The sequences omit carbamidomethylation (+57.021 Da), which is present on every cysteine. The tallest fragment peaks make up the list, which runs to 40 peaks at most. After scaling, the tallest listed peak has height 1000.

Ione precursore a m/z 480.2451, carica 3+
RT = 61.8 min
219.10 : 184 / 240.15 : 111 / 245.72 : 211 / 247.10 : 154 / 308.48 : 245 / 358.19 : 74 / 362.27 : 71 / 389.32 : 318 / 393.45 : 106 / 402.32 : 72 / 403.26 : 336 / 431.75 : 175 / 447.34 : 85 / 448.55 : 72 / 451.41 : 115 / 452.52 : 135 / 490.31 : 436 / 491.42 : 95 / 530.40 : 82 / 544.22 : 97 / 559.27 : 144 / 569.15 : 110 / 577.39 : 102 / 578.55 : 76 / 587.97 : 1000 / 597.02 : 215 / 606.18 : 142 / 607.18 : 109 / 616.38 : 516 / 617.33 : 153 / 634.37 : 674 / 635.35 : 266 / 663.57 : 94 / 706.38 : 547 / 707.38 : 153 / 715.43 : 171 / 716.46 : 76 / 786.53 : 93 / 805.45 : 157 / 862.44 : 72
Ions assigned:
- y6, 634.37
- b6, 706.38
- y4, 490.31
- y11^2, 597.02
- y4^2, 245.72
- a2, 219.10
- b8^2, 431.75
- y7-H2O, 715.43
- b7, 805.45
- b2, 247.10
- b6 iso1, 707.38
- y5, 577.39
- y4 iso1, 491.42
- a4, 447.34
- y10-H2O^2, 530.40
- y7-H2O iso1, 716.46
- y7-H2O^2, 358.19
- b8, 862.44
- b3, 362.27
Sequence: FVDLCAVGSPFAR
Assignment confidence: very strong, 99%
Next best: none close
Modifications: only the fixed ones; Precursor error: +4.2 ppm; Explained intensity: 46%; Backbone bonds with an ion: 6 of 12; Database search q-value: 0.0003; Protein's organism: Mus musculus; Measured neutral mass: 1437.713 Da

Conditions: Organisms in this study: Mus musculus and Rattus norvegicus. Sample conditions: material: brain membrane fraction; treatment: affinity purification with anti-CAC1E; method: Orbitrap Elite, CID top10. Enzyme: trypsin. These are CID spectra. Fragments were measured at unit resolution, so match them within 0.5 m/z.